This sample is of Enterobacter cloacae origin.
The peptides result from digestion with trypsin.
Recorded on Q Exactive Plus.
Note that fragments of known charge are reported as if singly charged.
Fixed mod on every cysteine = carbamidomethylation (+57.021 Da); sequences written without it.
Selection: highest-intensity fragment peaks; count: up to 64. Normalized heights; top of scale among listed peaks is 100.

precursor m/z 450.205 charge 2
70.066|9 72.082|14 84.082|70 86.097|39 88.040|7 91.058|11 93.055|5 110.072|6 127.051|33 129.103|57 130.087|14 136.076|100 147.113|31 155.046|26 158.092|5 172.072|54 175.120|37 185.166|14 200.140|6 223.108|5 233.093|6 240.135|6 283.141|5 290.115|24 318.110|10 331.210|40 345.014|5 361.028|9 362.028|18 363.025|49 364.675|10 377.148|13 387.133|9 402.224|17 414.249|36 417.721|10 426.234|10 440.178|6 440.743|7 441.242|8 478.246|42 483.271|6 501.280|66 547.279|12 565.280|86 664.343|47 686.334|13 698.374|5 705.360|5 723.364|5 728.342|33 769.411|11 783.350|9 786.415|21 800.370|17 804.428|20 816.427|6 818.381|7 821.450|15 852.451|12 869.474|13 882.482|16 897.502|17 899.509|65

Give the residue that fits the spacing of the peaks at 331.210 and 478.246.
The separation is 147.036, consistent with methionine (M) with oxidation at residue mass 147.035.

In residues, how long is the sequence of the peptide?
Residues: 8.

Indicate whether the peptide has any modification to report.
Yes, it carries oxidation on M5.

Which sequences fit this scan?
GNYSM(+15.99)GVR (0.99)

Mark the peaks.
136.076 imm. Y; 565.280 y5; 501.280 y5-CH4SO; 172.072 b2; 664.343 y6-CH4SO; 478.246 y4; 331.210 y3; 175.120 y1; 414.249 y4-CH4SO; 728.342 y6; 155.046 b2-NH3; 72.082 imm. V; 364.675 y6^2+; 318.110 b3-NH3; 158.092 y1-NH3; 283.141 y5^2+

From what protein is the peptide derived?
Large ribosomal subunit protein uL5 (rplE, A0A0M7J699), residues 126 to 133.

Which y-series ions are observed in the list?
y1, y3, y4, y5 and y6.

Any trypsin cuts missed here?
Zero missed sites.